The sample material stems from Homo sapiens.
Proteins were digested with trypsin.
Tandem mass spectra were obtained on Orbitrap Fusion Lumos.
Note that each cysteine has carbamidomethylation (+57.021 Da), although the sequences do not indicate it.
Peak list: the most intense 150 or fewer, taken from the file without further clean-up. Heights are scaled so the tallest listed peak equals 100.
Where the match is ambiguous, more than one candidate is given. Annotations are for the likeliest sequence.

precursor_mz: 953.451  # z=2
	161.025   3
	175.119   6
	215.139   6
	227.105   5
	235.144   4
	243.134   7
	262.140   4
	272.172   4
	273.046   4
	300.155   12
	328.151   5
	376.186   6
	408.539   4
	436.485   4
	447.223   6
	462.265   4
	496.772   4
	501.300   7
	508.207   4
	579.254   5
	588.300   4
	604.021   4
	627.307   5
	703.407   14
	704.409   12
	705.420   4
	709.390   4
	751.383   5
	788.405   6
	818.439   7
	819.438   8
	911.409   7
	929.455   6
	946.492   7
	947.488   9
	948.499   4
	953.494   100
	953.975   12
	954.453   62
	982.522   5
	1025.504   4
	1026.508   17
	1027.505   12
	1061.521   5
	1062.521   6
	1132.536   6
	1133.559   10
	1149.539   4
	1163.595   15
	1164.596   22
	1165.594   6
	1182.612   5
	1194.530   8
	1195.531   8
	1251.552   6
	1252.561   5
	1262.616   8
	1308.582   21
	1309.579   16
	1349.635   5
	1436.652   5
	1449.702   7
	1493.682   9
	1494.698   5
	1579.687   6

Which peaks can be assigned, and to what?
175.119 y1; 462.265 y4; 703.407 y7; 818.439 y8; 947.488 y9; 1062.521 y10; 1133.559 y11; 1349.635 y13; 1436.652 y14; 1493.682 y15; 243.134 b2; 300.155 b3; 929.455 y9-H2O; 215.139 a2; 704.409 y7 13C; 948.499 y9 13C

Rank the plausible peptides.
1) LEGLGSSEADQ[Deamidated]DGLASTVR - very likely

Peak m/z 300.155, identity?
For m/z 300.155, the assignment is b3: the first 3 residues (LEG), charge 1+.